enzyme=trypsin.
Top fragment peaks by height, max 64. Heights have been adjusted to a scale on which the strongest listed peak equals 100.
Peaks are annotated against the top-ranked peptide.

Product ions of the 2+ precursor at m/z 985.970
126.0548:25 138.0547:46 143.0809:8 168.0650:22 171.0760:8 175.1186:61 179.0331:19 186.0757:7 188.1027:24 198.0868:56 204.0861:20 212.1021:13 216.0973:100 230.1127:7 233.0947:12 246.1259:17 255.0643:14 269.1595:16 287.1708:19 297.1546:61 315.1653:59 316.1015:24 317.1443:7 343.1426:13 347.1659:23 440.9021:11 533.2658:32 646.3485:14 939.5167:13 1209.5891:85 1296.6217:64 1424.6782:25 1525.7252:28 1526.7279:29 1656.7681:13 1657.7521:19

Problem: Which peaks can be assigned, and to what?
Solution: y1 at 175.1186, y3 at 347.1659, y5 at 533.2658, y6 at 646.3485, y11 at 1209.5891, y12 at 1296.6217, y13 at 1424.6782, y15 at 1656.7681, b2 at 216.0973, b3 at 315.1653, b2-18 at 198.0868, b3-18 at 297.1546, a2 at 188.1027, a3 at 287.1708, internal TQ-18 at 212.1021, internal TQ at 230.1127, internal MT at 233.0947, internal TQS at 317.1443

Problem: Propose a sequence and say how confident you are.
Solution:
* NTVMTQSPTSMFISVGDR (confidence 99%)